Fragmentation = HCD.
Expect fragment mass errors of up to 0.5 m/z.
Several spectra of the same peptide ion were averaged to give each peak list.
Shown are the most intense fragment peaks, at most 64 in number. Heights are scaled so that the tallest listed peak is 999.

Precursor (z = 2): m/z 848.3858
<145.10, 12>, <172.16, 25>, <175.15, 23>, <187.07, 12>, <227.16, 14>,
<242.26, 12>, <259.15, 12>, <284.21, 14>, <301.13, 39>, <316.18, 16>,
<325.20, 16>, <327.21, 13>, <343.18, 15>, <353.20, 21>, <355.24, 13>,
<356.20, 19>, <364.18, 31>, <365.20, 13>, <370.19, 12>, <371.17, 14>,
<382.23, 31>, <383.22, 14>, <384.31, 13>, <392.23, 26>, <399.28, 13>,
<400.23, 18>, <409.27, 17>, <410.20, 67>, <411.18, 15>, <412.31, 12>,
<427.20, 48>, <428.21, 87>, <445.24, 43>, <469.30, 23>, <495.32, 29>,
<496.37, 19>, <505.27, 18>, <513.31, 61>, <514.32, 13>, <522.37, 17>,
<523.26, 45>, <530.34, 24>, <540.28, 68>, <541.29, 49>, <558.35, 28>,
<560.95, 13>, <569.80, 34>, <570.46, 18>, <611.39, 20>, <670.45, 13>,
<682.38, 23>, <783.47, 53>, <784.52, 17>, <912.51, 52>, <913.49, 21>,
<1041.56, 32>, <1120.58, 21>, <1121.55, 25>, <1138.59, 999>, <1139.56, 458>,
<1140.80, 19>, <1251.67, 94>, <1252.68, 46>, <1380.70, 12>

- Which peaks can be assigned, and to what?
  - y1, 175.15
- b5-H2O, 427.20
- b5-NH3, 428.21
- b5, 445.24
- y3, 469.30
- y4-NH3, 523.26
- a6, 530.34
- b6, 558.35
- y10++, 569.80
- y5, 611.39
- y6, 682.38
- y7, 783.47
- y8, 912.51
- b9, 913.49
- y9, 1041.56
- y10-H2O, 1120.58
- y10-NH3, 1121.55
- y10, 1138.59
- y10 isotope, 1139.56
- y11, 1251.67
- y11 isotope, 1252.68

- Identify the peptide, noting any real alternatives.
  GSNGEIPEETAAAYMR [very strong, 99%]